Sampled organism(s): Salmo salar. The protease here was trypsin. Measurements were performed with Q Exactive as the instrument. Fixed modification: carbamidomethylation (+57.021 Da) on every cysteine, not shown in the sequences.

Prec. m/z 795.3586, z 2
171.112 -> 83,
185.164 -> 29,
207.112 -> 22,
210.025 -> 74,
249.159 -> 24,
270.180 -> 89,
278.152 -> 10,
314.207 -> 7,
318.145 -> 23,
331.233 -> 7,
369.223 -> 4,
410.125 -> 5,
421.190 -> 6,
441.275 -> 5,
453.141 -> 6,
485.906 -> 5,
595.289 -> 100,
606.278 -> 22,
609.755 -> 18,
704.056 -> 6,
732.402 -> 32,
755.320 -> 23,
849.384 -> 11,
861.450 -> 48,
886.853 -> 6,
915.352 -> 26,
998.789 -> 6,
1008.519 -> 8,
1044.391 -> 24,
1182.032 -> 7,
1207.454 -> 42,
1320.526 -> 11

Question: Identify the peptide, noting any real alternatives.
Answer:
#1 AVVLYECCPGYMK, almost certain

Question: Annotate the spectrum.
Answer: b2 171.11 | b3 270.18 | y2 278.15 | int PGY 318.15 | int YEC 453.14 | y5 595.29 | y6 755.32 | y7 915.35 | y8 1044.39 | y9 1207.45 | y10 1320.53

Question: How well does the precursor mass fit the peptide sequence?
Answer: The error is -3.9 ppm relative to the theoretical m/z of 795.3617.

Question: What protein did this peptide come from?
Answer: Periostin isoform X1 (postna, A0ABM3CHZ7), residues 73 to 85.

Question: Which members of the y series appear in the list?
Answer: y2, y5, y6, y7, y8, y9 and y10.